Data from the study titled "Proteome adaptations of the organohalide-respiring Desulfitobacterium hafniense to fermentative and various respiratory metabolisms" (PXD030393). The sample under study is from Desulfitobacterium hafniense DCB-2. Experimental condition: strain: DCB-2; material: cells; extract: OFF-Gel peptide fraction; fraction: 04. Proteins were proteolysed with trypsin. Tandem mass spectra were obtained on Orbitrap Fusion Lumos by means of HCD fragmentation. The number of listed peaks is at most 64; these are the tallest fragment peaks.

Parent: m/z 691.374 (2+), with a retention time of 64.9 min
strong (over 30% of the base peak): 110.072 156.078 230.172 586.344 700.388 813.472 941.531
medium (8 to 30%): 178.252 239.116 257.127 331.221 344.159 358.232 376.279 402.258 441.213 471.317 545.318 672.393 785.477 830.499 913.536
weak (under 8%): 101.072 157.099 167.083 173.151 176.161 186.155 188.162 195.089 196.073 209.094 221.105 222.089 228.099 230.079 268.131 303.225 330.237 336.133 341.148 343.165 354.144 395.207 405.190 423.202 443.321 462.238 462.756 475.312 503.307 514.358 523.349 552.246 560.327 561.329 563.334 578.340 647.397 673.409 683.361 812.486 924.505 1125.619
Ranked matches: {"(+229.16)-QLDNIQPSTH": "confident"}
Modified residues: a TMT 6/10/11-plex tag on the N-terminus; Chemical formula: C56[13C]4H97N16[15N]O20; Calculated monoisotopic mass: 1380.7200 Da; Matched intensity: 78%; Bonds covered: 9 of 9; From protein: Anti-sigma F factor (spoIIAB, B8FPM7); Observed mass: 1380.733 Da; Residues whose order the peaks leave open: none
Explained peaks: immonium Q = 101.072, immonium H = 110.072, y1 = 156.078, int. DN = 230.079, whole tag = 230.172, y2-H2O = 239.116, y2 = 257.127, a1 = 330.237, int. LDN = 343.165, y3 = 344.159, b1 = 358.232, y4-H2O = 423.202, y4 = 441.213, a2 = 443.321, b2 = 471.317, y5-NH3 = 552.246, b3 = 586.344, a4 = 672.393, b4-NH3 = 683.361, b4 = 700.388, a5 = 785.477, b5 = 813.472, a6 = 913.536, b6-NH3 = 924.505, b6 = 941.531, b8 = 1125.619